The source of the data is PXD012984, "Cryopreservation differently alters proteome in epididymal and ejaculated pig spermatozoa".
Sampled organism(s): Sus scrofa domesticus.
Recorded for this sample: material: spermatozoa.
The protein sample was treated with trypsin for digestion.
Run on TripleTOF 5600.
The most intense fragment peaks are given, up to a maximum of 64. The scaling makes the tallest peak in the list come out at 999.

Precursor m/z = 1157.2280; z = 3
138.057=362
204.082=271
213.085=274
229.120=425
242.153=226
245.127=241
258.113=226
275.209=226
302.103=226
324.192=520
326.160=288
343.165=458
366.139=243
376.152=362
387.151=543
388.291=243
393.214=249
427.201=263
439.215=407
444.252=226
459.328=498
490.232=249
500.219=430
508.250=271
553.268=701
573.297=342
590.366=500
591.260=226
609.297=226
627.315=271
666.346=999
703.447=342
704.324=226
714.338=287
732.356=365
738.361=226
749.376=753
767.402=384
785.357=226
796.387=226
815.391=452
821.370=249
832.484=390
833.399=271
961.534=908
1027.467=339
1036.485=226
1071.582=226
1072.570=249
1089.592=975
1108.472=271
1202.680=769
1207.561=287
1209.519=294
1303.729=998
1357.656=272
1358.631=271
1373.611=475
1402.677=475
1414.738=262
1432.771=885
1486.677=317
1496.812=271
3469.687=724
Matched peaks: 275.209: y2 +KK | 388.291: y3 +L | 459.328: y4 +A | 590.366: y5 +M | 703.447: y6 +L | 832.484: y7 +E | 961.534: y8 +E | 1089.592: y9 +Q | 1202.680: y10 +L | 1303.729: y11 +T | 1432.771: y12 +E | 1402.677: y23++ | 324.192: b3 +(-17.03)-QVL | 439.215: b4 +D | 553.268: b5 +N | 666.346: b6 +L | 767.402: b7 +T | 1027.467: b9 +ME | 1357.656: b12 +KSD | 1071.582: y9-H2O | 1072.570: y9-NH3 | 1414.738: y12-H2O | 749.376: b7-H2O | 3469.687: parent | 229.120: internal LD | 387.151: internal QEE | 490.232: internal TMEK
Peptide call: (-17.03)-QVLDNLTMEKSDLEM(+15.99)QYETLQEELMALKK (confidence 75%) or (-17.03)-QVLDNLTM(+15.99)EKSDLEMQYETLQEELMALKK (confidence 25%)
Too few site-determining ions to place the modification firmly.